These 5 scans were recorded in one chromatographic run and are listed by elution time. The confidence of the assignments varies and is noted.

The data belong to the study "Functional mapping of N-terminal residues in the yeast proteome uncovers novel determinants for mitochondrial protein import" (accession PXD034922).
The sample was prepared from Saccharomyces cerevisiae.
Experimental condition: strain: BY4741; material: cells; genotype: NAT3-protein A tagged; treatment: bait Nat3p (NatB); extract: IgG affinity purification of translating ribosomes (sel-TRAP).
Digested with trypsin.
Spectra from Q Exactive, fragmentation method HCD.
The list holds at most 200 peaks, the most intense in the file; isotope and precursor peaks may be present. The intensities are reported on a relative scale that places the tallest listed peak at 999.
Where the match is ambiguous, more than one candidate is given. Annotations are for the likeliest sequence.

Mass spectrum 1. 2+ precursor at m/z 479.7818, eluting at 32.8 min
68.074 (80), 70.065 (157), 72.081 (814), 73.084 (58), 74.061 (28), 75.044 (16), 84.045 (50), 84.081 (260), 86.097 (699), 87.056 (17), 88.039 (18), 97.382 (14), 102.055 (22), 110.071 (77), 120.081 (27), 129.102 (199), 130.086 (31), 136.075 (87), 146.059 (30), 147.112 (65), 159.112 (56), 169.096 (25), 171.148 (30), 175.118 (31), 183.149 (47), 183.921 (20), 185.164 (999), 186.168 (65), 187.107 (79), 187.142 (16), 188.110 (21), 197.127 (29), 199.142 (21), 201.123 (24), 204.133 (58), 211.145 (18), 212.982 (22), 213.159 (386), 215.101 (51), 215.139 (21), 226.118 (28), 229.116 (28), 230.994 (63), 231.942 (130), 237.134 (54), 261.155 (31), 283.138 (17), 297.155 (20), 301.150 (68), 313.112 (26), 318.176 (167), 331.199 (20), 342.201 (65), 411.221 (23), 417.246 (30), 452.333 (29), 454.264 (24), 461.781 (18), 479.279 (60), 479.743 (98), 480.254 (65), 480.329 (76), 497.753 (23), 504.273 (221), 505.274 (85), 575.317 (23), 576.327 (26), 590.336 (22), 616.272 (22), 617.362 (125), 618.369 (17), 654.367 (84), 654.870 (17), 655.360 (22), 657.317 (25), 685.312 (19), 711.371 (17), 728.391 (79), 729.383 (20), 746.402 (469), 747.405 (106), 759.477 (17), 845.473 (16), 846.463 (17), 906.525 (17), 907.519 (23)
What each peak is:
m/z 147.112: y1+ +K
m/z 204.133: y2+ +G
m/z 318.176: y3+ +N
m/z 417.246: y4+ +V
m/z 504.273: y5+ +S
m/z 617.362: y6+ +I
m/z 746.402: y7+ +E
m/z 845.473: y8+ +V
m/z 213.159: b2+ +LV
m/z 342.201: b3+ +E
m/z 129.102: y1-H2O+
m/z 130.086: y1-NH3+
m/z 187.107: y2-NH3+
m/z 301.150: y3-NH3+
m/z 728.391: y7-H2O+
m/z 185.164: a2+
m/z 201.123: internal IS
m/z 229.116: internal VE
m/z 72.081: Imm-V
m/z 84.045: Imm-E-H2O
m/z 84.081: Imm-K-NH3
m/z 86.097: Imm-L/I
m/z 87.056: Imm-N
m/z 102.055: Imm-E
m/z 73.084: Imm-V isotope
m/z 186.168: a2+ isotope
m/z 188.110: y2-NH3+ isotope
m/z 505.274: y5+ isotope
m/z 618.369: y6+ isotope
m/z 747.405: y7+ isotope
Leading candidate: LVEISVNGK, near certain
Molecular formula: C42H75N11O14
Calculated monoisotopic mass: 957.5495 Da
Share of listed intensity explained: 72%
Source protein: ATP-dependent RNA helicase DOB1 (MTR4, P47047)
Location: 679-687
Protein's organism: Saccharomyces cerevisiae

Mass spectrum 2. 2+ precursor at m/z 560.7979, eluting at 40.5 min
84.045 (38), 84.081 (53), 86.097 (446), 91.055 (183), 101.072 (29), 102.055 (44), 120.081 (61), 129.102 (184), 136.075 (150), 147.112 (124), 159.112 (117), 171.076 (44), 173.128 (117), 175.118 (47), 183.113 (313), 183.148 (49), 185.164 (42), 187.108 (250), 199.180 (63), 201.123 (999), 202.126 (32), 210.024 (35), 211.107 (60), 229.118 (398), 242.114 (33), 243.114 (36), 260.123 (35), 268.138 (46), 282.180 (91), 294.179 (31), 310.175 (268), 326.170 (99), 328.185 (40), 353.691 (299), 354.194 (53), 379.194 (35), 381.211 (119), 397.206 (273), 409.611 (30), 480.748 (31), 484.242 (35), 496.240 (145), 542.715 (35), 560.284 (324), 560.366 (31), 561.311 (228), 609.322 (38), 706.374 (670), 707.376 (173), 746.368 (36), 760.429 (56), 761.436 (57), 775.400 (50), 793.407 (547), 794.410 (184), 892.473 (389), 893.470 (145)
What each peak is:
m/z 147.112: y1+ +K
m/z 310.175: y2+ +Y
m/z 381.211: y3+ +A
m/z 496.240: y4+ +D
m/z 609.322: y5+ +I
m/z 706.374: y6+ +P
m/z 353.691: y6++
m/z 793.407: y7+ +S
m/z 397.206: y7++
m/z 892.473: y8+ +V
m/z 229.118: b2+ +EV
m/z 328.185: b3+ +V
m/z 129.102: y1-H2O+
m/z 775.400: y7-H2O+
m/z 211.107: b2-H2O+
m/z 102.055: a1+
m/z 201.123: a2+
m/z 159.112: internal VS-CO
m/z 187.108: internal VS
m/z 326.170: internal PID
m/z 84.045: Imm-E-H2O
m/z 84.081: Imm-K-NH3
m/z 86.097: Imm-L/I
m/z 136.075: Imm-Y
m/z 202.126: a2+ isotope
m/z 354.194: y6++ isotope
m/z 707.376: y6+ isotope
m/z 794.410: y7+ isotope
m/z 893.470: y8+ isotope
Leading candidate: EVVSPIDAYK, near certain
Molecular formula: C51H81N11O17
Calculated monoisotopic mass: 1119.5812 Da
Share of listed intensity explained: 75%
Source protein: Putative methyltransferase YGR283C (YGR283C, P53336)
Location: 205-214
Protein's organism: Saccharomyces cerevisiae

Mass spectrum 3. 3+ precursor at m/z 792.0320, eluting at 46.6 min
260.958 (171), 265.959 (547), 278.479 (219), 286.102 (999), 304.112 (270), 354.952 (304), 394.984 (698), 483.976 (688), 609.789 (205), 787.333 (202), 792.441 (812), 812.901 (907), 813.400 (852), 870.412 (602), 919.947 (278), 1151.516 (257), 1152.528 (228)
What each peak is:
m/z 787.333: y7+
m/z 1151.516: y10+ +HNI
m/z 812.901: y14++
m/z 870.412: y15++ +D
m/z 919.947: y16++ +V
m/z 304.112: b3+ +SSE
m/z 286.102: b3-H2O+
m/z 813.400: y14++ isotope
m/z 1152.528: y10+ isotope
Leading candidate: SSEMTVDPTFKHNISGYMMAK, very likely
Molecular formula: C102H160N26O33S3
Calculated monoisotopic mass: 2373.0803 Da
Share of listed intensity explained: 56%
Source protein: N-terminal acetyltransferase B complex catalytic subunit NAT3 (NAT3, Q06504)
Location: 46-66
Protein's organism: Saccharomyces cerevisiae

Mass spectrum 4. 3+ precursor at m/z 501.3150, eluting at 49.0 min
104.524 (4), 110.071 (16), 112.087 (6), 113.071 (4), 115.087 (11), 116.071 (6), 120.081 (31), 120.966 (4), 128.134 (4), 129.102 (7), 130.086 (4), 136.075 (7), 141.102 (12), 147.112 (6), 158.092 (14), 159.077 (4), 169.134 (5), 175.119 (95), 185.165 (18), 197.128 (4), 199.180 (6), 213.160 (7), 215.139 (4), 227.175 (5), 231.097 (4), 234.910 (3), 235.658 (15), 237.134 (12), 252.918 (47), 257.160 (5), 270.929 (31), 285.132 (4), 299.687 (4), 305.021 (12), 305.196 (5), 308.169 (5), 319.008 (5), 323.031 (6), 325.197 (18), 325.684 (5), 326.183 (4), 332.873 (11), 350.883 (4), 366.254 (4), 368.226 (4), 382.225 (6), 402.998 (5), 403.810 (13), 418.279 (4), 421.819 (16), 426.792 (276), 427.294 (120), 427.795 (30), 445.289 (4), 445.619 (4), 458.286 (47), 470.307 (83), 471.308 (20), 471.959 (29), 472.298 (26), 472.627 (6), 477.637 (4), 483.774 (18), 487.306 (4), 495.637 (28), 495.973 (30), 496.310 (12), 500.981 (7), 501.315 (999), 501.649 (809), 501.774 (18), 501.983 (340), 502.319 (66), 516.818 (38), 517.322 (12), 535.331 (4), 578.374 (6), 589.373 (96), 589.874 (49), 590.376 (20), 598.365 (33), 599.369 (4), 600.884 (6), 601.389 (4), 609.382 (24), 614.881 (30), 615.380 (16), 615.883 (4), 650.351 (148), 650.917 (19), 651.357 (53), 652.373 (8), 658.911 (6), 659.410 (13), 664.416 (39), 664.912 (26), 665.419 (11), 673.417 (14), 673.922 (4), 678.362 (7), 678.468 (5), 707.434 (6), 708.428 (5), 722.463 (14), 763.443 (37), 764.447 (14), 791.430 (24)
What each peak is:
m/z 175.119: y1+ +R
m/z 325.684: y5++
m/z 763.443: y6+ +L
m/z 382.225: y6++
m/z 516.818: y8++ +RL
m/z 426.792: b7++
m/z 664.416: b11++
m/z 158.092: y1-NH3+
m/z 722.463: b6-NH3+
m/z 418.279: b7-NH3++
m/z 495.637: p-NH3+++
m/z 501.315: p+++
m/z 185.165: internal VL-CO
m/z 199.180: internal LL-CO
m/z 213.160: internal VL
m/z 227.175: internal LL
m/z 112.087: Imm-R-NH3
m/z 136.075: Imm-Y
m/z 326.183: y5++ isotope
m/z 427.294: b7++ isotope
m/z 427.795: b7++ 2nd isotope
m/z 495.973: p-NH3+++ isotope
m/z 496.310: p-NH3+++ 2nd isotope
m/z 501.649: p+++ isotope
m/z 501.983: p+++ 2nd isotope
m/z 502.319: p+++ 3rd isotope
m/z 517.322: y8++ isotope
m/z 664.912: b11++ isotope
m/z 665.419: b11++ 2nd isotope
m/z 764.447: y6+ isotope
Leading candidate: EKVLRLLQYLAR, long shot

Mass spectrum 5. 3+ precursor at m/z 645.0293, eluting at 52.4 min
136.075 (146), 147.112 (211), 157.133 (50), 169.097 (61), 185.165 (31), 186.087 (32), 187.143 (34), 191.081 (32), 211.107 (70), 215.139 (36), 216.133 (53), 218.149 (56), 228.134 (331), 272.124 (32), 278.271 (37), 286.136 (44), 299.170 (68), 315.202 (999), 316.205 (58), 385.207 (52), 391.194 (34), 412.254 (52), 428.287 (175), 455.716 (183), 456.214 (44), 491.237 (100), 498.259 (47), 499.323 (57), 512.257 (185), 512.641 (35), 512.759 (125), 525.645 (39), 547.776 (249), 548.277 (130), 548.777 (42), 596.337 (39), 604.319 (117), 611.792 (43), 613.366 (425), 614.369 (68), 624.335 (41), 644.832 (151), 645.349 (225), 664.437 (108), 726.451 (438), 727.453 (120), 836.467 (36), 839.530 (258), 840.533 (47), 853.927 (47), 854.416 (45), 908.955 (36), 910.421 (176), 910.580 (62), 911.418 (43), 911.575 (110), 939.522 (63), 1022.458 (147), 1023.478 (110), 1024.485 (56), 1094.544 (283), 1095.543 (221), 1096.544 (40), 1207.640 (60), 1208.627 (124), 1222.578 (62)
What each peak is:
m/z 147.112: y1+ +K
m/z 218.149: y2+ +A
m/z 428.287: y4+ +LP
m/z 499.323: y5+ +A
m/z 613.366: y6+ +N
m/z 726.451: y7+ +L
m/z 839.530: y8+ +L
m/z 910.580: y9+ +A
m/z 216.133: b2+ +SK
m/z 315.202: b3+ +V
m/z 391.194: b7++
m/z 910.421: b8+ +E
m/z 455.716: b8++
m/z 512.257: b9++ +L
m/z 1094.544: b10+ +A
m/z 547.776: b10++
m/z 1207.640: b11+ +L
m/z 604.319: b11++
m/z 596.337: y6-NH3+
m/z 169.097: internal PA
m/z 186.087: internal NA
m/z 228.134: internal LN
m/z 299.170: internal LNA
m/z 385.207: internal AELA
m/z 412.254: internal ALLN
m/z 316.205: b3+ isotope
m/z 456.214: b8++ isotope
m/z 512.759: b9++ isotope
m/z 548.277: b10++ isotope
m/z 548.777: b10++ 2nd isotope
m/z 614.369: y6+ isotope
m/z 727.453: y7+ isotope
m/z 840.533: y8+ isotope
m/z 911.418: b8+ isotope
m/z 1095.543: b10+ isotope
m/z 1096.544: b10+ 2nd isotope
Leading candidate: SKVEHEAELALLNALPAK, near certain
Molecular formula: C86H145N23O27
Calculated monoisotopic mass: 1932.0680 Da
Share of listed intensity explained: 72%
Source protein: Nuclear GTP-binding protein NUG1 (NUG1, P40010)
Location: 350-367
Protein's organism: Saccharomyces cerevisiae